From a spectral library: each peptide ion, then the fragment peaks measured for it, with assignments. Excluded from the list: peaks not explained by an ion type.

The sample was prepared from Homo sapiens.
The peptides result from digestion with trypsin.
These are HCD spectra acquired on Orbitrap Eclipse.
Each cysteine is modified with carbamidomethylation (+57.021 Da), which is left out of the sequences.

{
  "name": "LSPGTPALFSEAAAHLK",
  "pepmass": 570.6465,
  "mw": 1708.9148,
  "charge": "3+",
  "ms2": [[120.081, 440, "imm F"], [129.102, 70, "y1-H2O"], [147.113, 50, "y1"], [155.082, 97, "internal PG"], [169.098, 74, "internal PA"], [173.129, 174, "a2"], [201.123, 153, "b2"], [238.118, 52, "internal PGT-H2O"], [256.130, 103, "internal PGT"], [260.196, 61, "y2"], [282.181, 79, "internal PAL"], [397.255, 45, "y3"], [424.218, 138, "internal PGTPA"], [468.291, 68, "y4"], [522.308, 50, "y5-NH3"], [537.301, 165, "internal PGTPAL"], [539.329, 999, "y5"], [610.367, 244, "y6"], [627.847, 179, "y12^2"], [739.411, 110, "y7"], [826.442, 373, "y8"], [973.512, 167, "y9"], [1086.600, 95, "y10"], [1157.626, 44, "y11"], [1254.679, 129, "y12"]]
}
Estimated probability: 0.99

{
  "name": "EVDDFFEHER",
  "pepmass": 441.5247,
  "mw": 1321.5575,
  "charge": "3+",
  "ms2": [[120.081, 999, "imm F"], [175.119, 197, "y1"], [201.123, 400, "a2"], [432.708, 268, "y6^2"], [490.216, 81, "y7^2"], [570.262, 128, "y4"], [717.330, 176, "y5"]]
}
Estimated probability: 0.98

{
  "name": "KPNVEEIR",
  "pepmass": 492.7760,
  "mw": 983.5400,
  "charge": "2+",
  "ms2": [[175.119, 154, "y1"], [212.103, 69, "internal PN"], [226.154, 40, "b2"], [288.203, 165, "y2"], [417.243, 48, "y3"], [420.216, 69, "y7-NH3^2"], [428.729, 172, "y7^2"], [483.770, 42, "precursor-H2O^2"], [484.264, 199, "precursor-NH3^2"], [546.289, 158, "y4"], [645.353, 130, "y5"], [697.355, 64, "b6"], [742.379, 88, "y6-NH3"], [759.395, 351, "y6"], [839.436, 50, "y7-NH3"], [856.449, 999, "y7"]]
}
Estimated probability: 0.99